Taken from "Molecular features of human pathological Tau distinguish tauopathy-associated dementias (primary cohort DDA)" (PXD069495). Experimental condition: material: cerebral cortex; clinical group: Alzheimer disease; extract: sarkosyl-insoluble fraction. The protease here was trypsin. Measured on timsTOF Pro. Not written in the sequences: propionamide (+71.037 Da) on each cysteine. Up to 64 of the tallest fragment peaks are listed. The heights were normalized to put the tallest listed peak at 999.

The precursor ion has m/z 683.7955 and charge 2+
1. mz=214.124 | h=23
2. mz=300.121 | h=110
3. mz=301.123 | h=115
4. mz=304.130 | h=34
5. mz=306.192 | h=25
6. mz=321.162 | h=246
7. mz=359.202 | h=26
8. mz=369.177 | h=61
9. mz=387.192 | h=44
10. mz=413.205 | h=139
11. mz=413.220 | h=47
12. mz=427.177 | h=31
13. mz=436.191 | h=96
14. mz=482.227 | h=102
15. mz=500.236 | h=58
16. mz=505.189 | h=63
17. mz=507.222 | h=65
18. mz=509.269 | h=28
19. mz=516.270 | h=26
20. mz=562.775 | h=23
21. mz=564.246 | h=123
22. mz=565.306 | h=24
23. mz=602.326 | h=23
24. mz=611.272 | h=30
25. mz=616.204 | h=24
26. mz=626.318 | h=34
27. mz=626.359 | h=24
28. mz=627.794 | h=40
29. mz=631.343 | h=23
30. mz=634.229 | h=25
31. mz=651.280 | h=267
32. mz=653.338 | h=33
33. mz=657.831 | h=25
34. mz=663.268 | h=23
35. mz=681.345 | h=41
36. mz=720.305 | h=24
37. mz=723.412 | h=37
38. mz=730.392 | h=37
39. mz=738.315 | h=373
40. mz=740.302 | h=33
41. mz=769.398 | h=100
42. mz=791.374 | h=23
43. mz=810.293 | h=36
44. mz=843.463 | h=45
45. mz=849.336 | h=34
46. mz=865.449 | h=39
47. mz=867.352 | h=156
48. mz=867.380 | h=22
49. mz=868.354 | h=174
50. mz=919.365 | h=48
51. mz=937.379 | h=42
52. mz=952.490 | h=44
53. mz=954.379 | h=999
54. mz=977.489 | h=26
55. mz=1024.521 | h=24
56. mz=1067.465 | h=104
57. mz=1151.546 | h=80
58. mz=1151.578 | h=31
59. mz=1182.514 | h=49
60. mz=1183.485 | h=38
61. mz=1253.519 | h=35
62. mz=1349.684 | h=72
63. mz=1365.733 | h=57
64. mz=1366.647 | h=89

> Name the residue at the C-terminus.
K = lysine.

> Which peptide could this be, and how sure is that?
(ac)-AADISESSGADCK, probability 99%

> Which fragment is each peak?
b3 = 300.121, y2-NH3 = 304.130, y2 = 321.162, ADIS internal = 387.192, b4 = 413.205, y3 = 436.191, b5-H2O = 482.227, b5 = 500.236, y4 = 507.222, y5 = 564.246, b6-H2O = 611.272, y6 = 651.280, y7-H2O = 720.305, y7 = 738.315, y8-H2O = 849.336, y8 = 867.352, y9 = 954.379, y10 = 1067.465, y11 = 1182.514, y12 = 1253.519

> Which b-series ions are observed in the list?
b3, b4 and b5.

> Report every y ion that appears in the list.
y2, y3, y4, y5, y6, y7, y8, y9, y10, y11 and y12.

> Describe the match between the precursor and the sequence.
The deviation from the calculated m/z of 683.7932 is +3.4 ppm.